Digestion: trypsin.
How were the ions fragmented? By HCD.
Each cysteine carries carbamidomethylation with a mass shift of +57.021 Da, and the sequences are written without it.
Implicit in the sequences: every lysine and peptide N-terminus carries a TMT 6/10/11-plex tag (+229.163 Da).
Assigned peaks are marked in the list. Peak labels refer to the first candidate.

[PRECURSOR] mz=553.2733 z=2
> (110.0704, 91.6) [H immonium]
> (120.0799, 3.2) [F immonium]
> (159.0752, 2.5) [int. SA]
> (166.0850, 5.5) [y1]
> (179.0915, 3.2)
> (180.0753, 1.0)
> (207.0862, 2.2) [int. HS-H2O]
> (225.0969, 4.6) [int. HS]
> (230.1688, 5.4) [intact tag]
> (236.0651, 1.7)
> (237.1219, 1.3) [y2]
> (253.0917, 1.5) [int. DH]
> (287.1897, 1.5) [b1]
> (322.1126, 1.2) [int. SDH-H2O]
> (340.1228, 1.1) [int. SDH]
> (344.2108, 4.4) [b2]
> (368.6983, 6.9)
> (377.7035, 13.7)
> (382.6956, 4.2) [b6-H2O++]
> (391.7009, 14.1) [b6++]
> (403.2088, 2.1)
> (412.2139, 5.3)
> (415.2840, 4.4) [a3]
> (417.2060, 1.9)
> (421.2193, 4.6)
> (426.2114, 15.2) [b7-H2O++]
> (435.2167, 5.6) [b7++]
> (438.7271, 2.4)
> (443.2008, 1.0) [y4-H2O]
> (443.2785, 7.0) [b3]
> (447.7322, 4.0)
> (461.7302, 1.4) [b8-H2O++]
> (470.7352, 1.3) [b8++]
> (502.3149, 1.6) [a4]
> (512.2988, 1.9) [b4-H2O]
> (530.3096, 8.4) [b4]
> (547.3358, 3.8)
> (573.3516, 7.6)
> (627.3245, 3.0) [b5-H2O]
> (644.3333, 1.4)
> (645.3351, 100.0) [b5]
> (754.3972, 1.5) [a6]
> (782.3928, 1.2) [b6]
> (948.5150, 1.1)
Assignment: GGVSDHSAF
Chance of being right: 99%
Modified residues: only the fixed ones | Molecular formula: C45[13C]4H73N12[15N]O16 | Intensity explained: 83% | Bond coverage: 8 of 8 | Measured neutral mass: 1104.532 Da | Termini: one end was not made by the enzyme | Residues whose order the peaks leave open: none